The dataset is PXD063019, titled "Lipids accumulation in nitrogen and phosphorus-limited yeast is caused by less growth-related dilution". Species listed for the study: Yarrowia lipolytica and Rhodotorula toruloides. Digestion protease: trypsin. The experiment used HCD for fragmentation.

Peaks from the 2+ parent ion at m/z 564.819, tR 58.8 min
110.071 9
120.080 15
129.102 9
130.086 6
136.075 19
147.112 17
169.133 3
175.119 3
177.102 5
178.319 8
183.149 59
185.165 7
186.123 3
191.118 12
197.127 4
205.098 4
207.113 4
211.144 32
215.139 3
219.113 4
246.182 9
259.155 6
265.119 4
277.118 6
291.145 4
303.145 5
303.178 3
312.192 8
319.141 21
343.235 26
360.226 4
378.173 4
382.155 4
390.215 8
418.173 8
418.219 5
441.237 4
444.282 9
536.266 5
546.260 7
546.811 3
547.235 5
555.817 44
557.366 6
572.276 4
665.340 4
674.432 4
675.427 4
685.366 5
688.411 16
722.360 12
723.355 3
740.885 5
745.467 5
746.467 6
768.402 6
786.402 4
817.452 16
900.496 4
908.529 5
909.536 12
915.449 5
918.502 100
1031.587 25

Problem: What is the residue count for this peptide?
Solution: Number of residues: 10.

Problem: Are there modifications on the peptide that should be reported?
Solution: Modifications to report: none.

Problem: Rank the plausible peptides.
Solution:
#1 PLTEMLTPVK: 99%

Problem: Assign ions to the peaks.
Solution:
ion	m/z
y1-18	129.102
y1-17	130.086
y1	147.112
int. PV-28	169.133
a2	183.149
int. PV	197.127
b2	211.144
int. LT	215.139
y2	246.182
b3	312.192
y3	343.235
b4	441.237
y4	444.282
parent-18^2+	555.817
y5	557.366
b5	572.276
b6	685.366
y6	688.411
b7-18	768.402
b7	786.402
y7	817.452
y8-18	900.496
y8	918.502
y9	1031.587

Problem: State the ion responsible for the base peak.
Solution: The signal at m/z 918.502 is annotated y8: the last 8 residues (TEMLTPVK), charge 1+.

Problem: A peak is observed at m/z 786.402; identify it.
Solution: It is b7 at m/z 786.402: the first 7 residues (PLTEMLT), charge 1+.

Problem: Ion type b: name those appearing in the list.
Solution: b2, b3, b4, b5, b6 and b7.

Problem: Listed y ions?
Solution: y1, y2, y3, y4, y5, y6, y7, y8 and y9.